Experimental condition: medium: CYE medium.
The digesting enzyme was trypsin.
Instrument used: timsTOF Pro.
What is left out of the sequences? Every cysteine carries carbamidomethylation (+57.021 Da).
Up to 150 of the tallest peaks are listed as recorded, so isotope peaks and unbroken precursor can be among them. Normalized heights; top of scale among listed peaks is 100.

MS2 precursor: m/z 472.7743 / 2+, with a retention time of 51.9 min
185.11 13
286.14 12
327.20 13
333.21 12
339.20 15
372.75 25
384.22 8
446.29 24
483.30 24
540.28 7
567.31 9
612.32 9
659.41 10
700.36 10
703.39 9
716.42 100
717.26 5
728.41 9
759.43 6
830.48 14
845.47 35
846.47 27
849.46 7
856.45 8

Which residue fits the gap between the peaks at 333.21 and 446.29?
Gap 113.08: leucine or isoleucine (L/I), residue mass 113.08.

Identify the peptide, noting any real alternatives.
VEGVNLVSK, 0.99

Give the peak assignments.
286.14: b3; 327.20: internal VNL; 333.21: y3; 384.22: internal GVNL; 446.29: y4; 716.42: y7; 845.47: y8; 846.47: y8 iso1